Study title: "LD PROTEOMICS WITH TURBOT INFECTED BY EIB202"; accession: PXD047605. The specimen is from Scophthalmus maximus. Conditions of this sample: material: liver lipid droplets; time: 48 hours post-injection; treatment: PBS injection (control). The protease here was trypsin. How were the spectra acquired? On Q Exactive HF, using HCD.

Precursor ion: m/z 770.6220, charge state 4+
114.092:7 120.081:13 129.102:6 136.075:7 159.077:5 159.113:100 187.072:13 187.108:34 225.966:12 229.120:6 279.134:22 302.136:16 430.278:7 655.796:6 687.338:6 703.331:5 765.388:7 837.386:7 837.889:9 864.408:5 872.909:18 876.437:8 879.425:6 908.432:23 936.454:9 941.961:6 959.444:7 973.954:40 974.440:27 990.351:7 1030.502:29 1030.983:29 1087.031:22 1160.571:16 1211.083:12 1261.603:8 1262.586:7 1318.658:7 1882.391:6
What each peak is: [(430.28, "y4"), (655.80, "y11++"), (837.39, "y14++"), (872.91, "y15++"), (908.43, "y16++"), (973.95, "y17++"), (1030.50, "y18++"), (687.34, "y18+++"), (1160.57, "y20++"), (1211.08, "y21++"), (1261.60, "y22++"), (1318.66, "y23++"), (879.43, "y23+++"), (187.11, "b2"), (302.14, "b3"), (1087.03, "b20++"), (864.41, "y15-NH3++"), (159.11, "a2"), (159.08, "int(AS)"), (187.07, "int(DA)"), (120.08, "imm. F"), (136.08, "imm. Y"), (837.89, "y14++ isotope")]
Top hit: SVDAANTTFLLMAASIYHHEM[+15.9949]NTDAALR
P(correct): 0.99
Mods: oxidation on M21
Precursor error: +1.6 ppm
Bond coverage: 14 of 27
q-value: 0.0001
Measured neutral mass: 3078.459 Da
Residues whose order the peaks leave open: S1-V2, F9-L10, S15-Y17, H18-E20, M21-D24, A25-R28